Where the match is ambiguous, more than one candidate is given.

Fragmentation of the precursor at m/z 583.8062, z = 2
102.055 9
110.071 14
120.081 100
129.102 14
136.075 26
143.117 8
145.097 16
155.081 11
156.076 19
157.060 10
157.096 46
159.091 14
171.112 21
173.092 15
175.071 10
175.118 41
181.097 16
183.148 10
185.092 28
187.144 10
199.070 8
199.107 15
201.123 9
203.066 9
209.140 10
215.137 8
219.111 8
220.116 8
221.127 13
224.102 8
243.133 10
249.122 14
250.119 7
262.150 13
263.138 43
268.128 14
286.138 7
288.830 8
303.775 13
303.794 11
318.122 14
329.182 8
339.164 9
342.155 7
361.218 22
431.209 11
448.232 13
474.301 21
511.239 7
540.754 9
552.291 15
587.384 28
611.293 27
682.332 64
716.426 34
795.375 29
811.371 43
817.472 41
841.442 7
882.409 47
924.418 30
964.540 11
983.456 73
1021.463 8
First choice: SDFTELIVSR [0.99]
Formula: C51H83N13O18
Explained intensity: 27%
Peaks accounted for: 120.08 -> immonium F; 175.12 -> y1; 817.47 -> y7; 716.43 -> y6; 587.38 -> y5; 361.22 -> y3; 474.30 -> y4; 262.15 -> y2; 964.54 -> y8; 175.07 -> a2; 102.06 -> immonium E; 203.07 -> b2

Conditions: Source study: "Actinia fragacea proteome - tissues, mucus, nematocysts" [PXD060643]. Organism: Actinia fragacea. The sample: extract: SDT buffer protein extract, trypsin digest. The digest was prepared with trypsin. MS2 spectra: HCD, acquired on Q Exactive HF.